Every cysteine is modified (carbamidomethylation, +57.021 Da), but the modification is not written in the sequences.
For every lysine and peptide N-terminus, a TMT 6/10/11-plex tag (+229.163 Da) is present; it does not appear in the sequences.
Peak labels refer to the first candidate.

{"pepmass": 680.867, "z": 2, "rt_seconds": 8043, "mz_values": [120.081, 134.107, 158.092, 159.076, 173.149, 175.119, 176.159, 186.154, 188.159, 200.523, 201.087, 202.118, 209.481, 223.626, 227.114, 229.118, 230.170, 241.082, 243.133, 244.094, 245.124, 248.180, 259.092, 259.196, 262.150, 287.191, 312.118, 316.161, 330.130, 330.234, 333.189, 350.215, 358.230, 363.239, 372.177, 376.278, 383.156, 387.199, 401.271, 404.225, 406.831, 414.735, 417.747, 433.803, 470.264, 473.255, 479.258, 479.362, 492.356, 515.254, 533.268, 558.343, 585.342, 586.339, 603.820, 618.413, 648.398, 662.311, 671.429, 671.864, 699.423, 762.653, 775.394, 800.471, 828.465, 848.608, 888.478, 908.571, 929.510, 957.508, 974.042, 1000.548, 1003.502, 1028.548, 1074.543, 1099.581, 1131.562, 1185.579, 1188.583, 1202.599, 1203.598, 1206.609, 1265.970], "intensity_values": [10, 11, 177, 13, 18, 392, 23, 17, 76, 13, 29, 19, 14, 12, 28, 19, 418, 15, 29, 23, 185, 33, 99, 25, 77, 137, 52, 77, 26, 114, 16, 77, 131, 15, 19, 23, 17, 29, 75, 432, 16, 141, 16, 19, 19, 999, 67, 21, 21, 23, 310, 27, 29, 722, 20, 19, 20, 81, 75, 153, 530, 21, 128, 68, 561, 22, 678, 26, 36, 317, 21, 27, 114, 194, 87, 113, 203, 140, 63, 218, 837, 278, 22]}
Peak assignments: y1 +R at 175.119, y2 +S at 262.150, y3 +A at 333.189, y4 +A at 404.225, y5 +E at 533.268, y6 +E at 662.311, y7 +I at 775.394, y8 +L at 888.478, y9 +D at 1003.502, y10 +A at 1074.543, b1 +G at 287.191, b2 +A at 358.230, b3 +D at 473.255, b4 +L at 586.339, b5 +I at 699.423, b6 +E at 828.465, b7 +E at 957.508, b8 +A at 1028.548, b9 +A at 1099.581, y1-17 at 158.092, y2-17 at 245.124, y3-17 at 316.161, y4-17 at 387.199, y5-18 at 515.254, a1 at 259.196, a2 at 330.234, a4 at 558.343, a5 at 671.429, a6 at 800.471, a7 at 929.510, a8 at 1000.548, parent-18(2+) at 671.864, internal AS at 159.076, internal EA at 201.087, internal DL at 229.118, internal EE-18 at 241.082, internal IE at 243.133, internal EE at 259.092, internal EEA-18 at 312.118, internal EEA at 330.130, internal IEE at 372.177, intact tag at 230.170
Interpretation: GADLIEEAASR (prob. 99%)
Chemical formula: C54[13C]4H98N15[15N]O21
Intensity explained: 74%
Bonds covered: 10 of 10
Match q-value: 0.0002
Source protein: A-kinase anchor protein 13 (AKAP13, Q12802)
Residues: 1244-1254
Organism: Homo sapiens
Neutral mass: 1359.719 Da
Stretches of unproven order: none

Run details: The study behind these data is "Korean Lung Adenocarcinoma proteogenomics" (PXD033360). organism=Homo sapiens. Proteolysis was carried out with trypsin. For these measurements the instrument was Q Exactive and fragmentation was done by HCD.